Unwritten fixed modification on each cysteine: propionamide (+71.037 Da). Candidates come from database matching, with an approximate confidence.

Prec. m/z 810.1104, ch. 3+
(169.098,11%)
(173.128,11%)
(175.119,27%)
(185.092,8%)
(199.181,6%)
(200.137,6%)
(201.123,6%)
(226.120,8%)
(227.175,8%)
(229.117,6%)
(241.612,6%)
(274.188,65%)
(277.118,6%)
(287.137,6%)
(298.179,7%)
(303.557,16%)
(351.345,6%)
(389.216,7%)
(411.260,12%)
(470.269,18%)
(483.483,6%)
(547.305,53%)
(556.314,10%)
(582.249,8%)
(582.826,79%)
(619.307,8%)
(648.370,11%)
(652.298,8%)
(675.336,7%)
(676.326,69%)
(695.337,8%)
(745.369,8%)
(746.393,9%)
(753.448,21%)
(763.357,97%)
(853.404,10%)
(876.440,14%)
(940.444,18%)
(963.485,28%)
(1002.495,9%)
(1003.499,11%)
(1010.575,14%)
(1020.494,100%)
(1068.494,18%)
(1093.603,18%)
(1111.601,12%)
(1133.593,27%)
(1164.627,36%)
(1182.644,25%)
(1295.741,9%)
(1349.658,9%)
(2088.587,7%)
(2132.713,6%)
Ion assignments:
175.119  y(1)
274.188  y(2)
389.216  y(3)
619.307  y(5)
676.326  y(6)
763.357  y(7)
876.440  y(8)
963.485  y(9)
1020.494  y(10)
1133.593  y(11)
185.092  b(2)
298.179  b(3)
411.260  b(4)
753.448  b(7)
1010.575  b(9)
1111.601  b(10)
1182.644  b(11)
1295.741  b(12)
1002.495  y(10)-H2O
1093.603  b(10)-H2O
1164.627  b(11)-H2O
173.128  internal SL-CO
199.181  internal LL-CO
201.123  internal SL
227.175  internal LL
1003.499  y(10)-H2O M+1
Matches:
1. SPLLTQLWATAILGSLSGTEDVR (99%)
Modified residues: none | Chemical formula: C108H178N28O35 | Calculated monoisotopic mass: 2427.3009 Da | Explained intensity: 64% | Cleavages seen: 17 of 22 | Source protein: B-box and SPRY domain containing (BSPRY, F1MKU3) | Position in protein: 221-243 | Order not fixed by the main ion series: S1-P2, T5-L7, W8-A9, T19-E20

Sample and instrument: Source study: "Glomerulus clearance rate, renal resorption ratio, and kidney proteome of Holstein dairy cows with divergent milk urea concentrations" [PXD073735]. Sample: Bos taurus. Digestion enzyme: trypsin. The measurements were made on Q Exactive HF.